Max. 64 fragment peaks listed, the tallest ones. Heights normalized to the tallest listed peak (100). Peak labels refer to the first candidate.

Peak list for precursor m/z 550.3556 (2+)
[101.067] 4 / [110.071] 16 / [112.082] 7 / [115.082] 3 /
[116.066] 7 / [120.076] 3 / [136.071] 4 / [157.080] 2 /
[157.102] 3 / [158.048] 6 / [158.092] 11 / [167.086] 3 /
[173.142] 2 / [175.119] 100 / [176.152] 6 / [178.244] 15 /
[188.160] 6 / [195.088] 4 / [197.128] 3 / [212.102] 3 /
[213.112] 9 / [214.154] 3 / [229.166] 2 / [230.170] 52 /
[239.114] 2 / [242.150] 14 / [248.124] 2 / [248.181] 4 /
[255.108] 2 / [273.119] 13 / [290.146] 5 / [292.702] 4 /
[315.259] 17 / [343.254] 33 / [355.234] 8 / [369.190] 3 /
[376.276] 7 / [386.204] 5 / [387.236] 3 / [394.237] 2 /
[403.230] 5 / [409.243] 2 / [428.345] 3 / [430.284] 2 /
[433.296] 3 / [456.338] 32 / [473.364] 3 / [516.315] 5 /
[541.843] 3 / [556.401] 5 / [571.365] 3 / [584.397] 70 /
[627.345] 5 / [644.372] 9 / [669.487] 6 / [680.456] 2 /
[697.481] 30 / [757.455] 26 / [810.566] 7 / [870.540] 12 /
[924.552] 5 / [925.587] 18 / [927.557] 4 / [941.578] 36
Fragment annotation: {"158.092": "y1-17", "175.119": "y1", "214.154": "internal LQ-28", "230.170": "intact tag", "242.150": "internal LQ", "273.119": "y2-17", "290.146": "y2", "315.259": "a1", "343.254": "b1", "355.234": "internal LQI", "386.204": "y3-17", "403.230": "y3", "428.345": "a2", "456.338": "b2", "516.315": "y4", "541.843": "parent-17^2", "556.401": "a3", "584.397": "b3", "627.345": "y5-17", "644.372": "y5", "669.487": "a4", "680.456": "b4-17", "697.481": "b4", "757.455": "y6", "810.566": "b5", "925.587": "b6"}
Putative peptide: (+229.16)-LLQIIDR 0.99
Monoisotopic mass: 1098.6964 Da
Matched intensity: 70%
Bond coverage: 6 of 6
Stretches of unproven order: none

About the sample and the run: The sample is from Homo sapiens. Experimental condition: material: secretome (cell culture supernatant). Digest: trypsin. Tandem mass spectra were obtained on Q Exactive.